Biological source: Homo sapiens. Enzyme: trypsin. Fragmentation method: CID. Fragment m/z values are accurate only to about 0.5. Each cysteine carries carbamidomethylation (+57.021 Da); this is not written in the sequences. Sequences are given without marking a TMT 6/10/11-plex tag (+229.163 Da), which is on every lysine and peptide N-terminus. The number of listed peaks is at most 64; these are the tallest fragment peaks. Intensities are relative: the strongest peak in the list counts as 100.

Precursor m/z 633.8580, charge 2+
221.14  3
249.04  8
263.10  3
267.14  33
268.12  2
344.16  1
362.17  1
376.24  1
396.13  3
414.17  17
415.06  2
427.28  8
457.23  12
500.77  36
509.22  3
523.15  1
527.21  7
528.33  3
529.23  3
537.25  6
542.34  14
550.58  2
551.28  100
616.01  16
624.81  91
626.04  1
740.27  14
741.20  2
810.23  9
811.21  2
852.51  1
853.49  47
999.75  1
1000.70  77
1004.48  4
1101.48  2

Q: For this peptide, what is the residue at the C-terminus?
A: That is phenylalanine (F).

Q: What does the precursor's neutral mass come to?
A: It comes to 1265.701 Da, via (m/z − 1.00728) × 2.

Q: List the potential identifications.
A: NLPWLFTF (very strong)

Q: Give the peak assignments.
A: y2-H2O = 249.04 | y2 = 267.14 | b1 = 344.16 | y3-H2O = 396.13 | y3 = 414.17 | y3 isotope = 415.06 | b2 = 457.23 | y4-H2O = 509.22 | y4 = 527.21 | b3-NH3 = 537.25 | precursor-H2O 2+ = 624.81 | b4 = 740.27 | b4 isotope = 741.20 | y6 = 810.23 | y6 isotope = 811.21 | b5 = 853.49 | b6 = 1000.70